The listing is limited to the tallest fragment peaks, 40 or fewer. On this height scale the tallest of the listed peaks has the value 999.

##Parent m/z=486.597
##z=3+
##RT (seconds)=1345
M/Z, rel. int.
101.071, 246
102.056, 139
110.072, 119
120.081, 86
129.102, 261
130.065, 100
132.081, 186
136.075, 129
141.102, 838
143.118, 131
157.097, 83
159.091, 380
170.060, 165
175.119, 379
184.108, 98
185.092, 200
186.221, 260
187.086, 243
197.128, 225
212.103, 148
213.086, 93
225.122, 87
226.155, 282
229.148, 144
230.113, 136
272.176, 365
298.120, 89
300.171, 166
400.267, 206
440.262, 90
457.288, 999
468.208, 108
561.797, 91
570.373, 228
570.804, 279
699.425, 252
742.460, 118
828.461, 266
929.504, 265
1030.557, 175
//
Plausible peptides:
#1 LWQTTEEIPK[+57.0215]R (confidence 75%)
#2 none of these (confidence 25%)
Precursor neutral mass: 1456.769 Da
Ion assignments: 101.071 is immonium Q; 102.056 is immonium E; 159.091 is immonium W; 175.119 is y1; 212.103 is internal-QT-H2O; 229.148 is y3++; 230.113 is internal-QT; 272.176 is a2; 300.171 is b2; 440.262 is y3-NH3; 457.288 is y3; 570.373 is y4; 570.804 is y9-H2O++; 699.425 is y5; 828.461 is y6; 929.504 is y7; 1030.557 is y8

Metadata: Sample: Homo sapiens. Paclitaxel-arrested 293T cells lysed, anti-FLAG immunoprecipitation, SDS-PAGE, in-gel tryptic digestion; nano-LC C18 120 min gradient, Q Exactive HF-X DDA, ion trap CID MS/MS; Sequest HT/Proteome Discoverer and SAINT scoring. Sample conditions: strain: HEK293T; material: cells; treatment: paclitaxel (mitotic arrest); time: mitosis; medium: DMEM with 10% fetal bovine serum; extract: anti-FLAG immunoprecipitation, in-gel digest. The proteins were cleaved with trypsin. Method used for fragmentation: HCD.